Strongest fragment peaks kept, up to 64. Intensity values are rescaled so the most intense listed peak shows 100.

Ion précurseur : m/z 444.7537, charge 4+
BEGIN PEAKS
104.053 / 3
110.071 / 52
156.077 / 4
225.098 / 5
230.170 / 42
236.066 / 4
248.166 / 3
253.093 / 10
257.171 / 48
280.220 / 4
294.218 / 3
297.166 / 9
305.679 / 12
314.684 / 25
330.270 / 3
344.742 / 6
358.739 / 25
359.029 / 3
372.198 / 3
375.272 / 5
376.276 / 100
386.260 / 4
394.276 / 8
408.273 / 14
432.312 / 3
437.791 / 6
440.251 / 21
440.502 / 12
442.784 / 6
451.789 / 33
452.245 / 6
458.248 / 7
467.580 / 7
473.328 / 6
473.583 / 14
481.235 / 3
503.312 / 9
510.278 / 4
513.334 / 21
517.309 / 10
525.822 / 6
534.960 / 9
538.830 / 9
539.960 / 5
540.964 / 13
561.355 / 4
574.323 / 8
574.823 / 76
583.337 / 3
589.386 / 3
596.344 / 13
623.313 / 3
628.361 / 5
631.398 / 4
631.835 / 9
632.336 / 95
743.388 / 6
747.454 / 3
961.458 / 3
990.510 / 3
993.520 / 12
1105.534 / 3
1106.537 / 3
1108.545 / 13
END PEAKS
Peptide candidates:
  (tmt)-K(tmt)EVSMDDHK(tmt)	98%
Modifications: a TMT 6/10/11-plex tag on the N-terminus, a TMT 6/10/11-plex tag on K1 and a TMT 6/10/11-plex tag on K9; Monoisotopic mass: 1774.9856 Da; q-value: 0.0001; Source protein: Sodium/potassium-transporting ATPase subunit alpha (ATP1A1, A0ABI8A2Q4); Position in protein: 67-75
Labelled peaks:
BEGIN PEAKS
104.053 / 3 = imm M
110.071 / 52 = imm H
156.077 / 4 = none
225.098 / 5 = int DH-28
230.170 / 42 = intact tag
236.066 / 4 = none
248.166 / 3 = none
253.093 / 10 = int DH
257.171 / 48 = y2^2
280.220 / 4 = none
294.218 / 3 = b1^2
297.166 / 9 = none
305.679 / 12 = y3-18^2
314.684 / 25 = y3^2
330.270 / 3 = none
344.742 / 6 = none
358.739 / 25 = b2^2
359.029 / 3 = none
372.198 / 3 = y4^2
375.272 / 5 = none
376.276 / 100 = y1
386.260 / 4 = none
394.276 / 8 = none
408.273 / 14 = b3^2
432.312 / 3 = none
437.791 / 6 = none
440.251 / 21 = prec-18^4
440.502 / 12 = prec-18^4 iso1
442.784 / 6 = b4-18^2
451.789 / 33 = b4^2
452.245 / 6 = none
458.248 / 7 = none
467.580 / 7 = b8^3
473.328 / 6 = none
473.583 / 14 = none
481.235 / 3 = y6^2
503.312 / 9 = none
510.278 / 4 = none
513.334 / 21 = y2
517.309 / 10 = b5^2
525.822 / 6 = none
534.960 / 9 = none
538.830 / 9 = none
539.960 / 5 = none
540.964 / 13 = none
561.355 / 4 = none
574.323 / 8 = none
574.823 / 76 = b6^2
583.337 / 3 = none
589.386 / 3 = none
596.344 / 13 = none
623.313 / 3 = none
628.361 / 5 = y3
631.398 / 4 = none
631.835 / 9 = none
632.336 / 95 = b7^2
743.388 / 6 = y4
747.454 / 3 = none
961.458 / 3 = y6
990.510 / 3 = none
993.520 / 12 = none
1105.534 / 3 = none
1106.537 / 3 = none
1108.545 / 13 = none
END PEAKS

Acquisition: Biological source: Felis catus. Sample details: material: kidney medulla. Proteins were subjected to digestion with trypsin. The mass spectrometer was Orbitrap Fusion Lumos.